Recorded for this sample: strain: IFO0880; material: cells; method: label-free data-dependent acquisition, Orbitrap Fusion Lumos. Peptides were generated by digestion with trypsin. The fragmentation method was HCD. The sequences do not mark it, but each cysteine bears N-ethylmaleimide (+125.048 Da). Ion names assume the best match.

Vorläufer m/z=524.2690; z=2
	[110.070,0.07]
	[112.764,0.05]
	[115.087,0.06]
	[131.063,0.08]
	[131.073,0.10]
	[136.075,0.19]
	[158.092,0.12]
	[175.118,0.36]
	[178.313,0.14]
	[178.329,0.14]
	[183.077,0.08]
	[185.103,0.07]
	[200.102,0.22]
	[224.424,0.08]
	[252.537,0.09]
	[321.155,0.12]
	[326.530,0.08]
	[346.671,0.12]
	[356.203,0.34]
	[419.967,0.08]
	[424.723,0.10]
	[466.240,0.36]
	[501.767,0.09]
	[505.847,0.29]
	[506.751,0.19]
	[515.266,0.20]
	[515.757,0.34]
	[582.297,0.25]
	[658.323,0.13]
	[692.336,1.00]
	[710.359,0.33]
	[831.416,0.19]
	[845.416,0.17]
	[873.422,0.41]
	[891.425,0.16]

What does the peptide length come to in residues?
9 residues long.

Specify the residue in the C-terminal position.
Residue: arginine (R).

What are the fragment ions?
175.118 is y1 +R; 466.240 is y4 +GAY; 692.336 is y6 +PE; 346.671 is y6(2+); 424.723 is y7(2+) +R; 200.102 is b2 +AQ; 356.203 is b3 +R; 582.297 is b5 +PE; 710.359 is b7 +GA; 873.422 is b8 +Y; 158.092 is y1-17; 321.155 is y2-17; 831.416 is y7-17; 183.077 is b2-17; 515.266 is prec-18(2+); 515.757 is prec-17(2+); 136.075 is Y immonium

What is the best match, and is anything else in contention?
AQRPEGAYR
Posterior probability: 98%